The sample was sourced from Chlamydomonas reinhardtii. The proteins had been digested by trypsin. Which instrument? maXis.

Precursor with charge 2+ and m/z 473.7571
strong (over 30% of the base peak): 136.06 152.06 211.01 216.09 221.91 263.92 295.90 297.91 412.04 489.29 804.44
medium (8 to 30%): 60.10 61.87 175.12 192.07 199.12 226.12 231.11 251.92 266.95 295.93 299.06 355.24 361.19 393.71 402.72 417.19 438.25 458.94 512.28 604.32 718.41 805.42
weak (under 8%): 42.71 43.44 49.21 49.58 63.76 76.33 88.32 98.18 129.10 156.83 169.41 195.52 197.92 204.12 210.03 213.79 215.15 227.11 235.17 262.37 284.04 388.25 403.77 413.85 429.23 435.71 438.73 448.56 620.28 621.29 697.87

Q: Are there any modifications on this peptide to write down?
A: No, there is none to report.

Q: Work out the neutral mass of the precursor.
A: By the relation M = (m/z − 1.00728) × 2, M is 945.500 Da.

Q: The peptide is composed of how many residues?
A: Residue count: 8.

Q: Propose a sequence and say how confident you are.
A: AASLDKWR [99%]

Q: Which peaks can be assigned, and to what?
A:
| m/z | ion |
|---|---|
| 175.12 | y1+ +R |
| 361.19 | y2+ +W |
| 489.29 | y3+ +K |
| 604.32 | y4+ +D |
| 804.44 | y6+ +SL |
| 402.72 | y6++ |
| 438.25 | y7++ +A |
| 393.71 | y6-H2O++ |
| 429.23 | y7-H2O++ |

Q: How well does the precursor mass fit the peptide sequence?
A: Since the calculated m/z is 473.7589, the error works out to -3.8 ppm.

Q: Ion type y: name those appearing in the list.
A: y1, y2, y3, y4, y6 and y7.

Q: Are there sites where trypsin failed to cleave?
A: Missed cleavage count: 1; located after K6.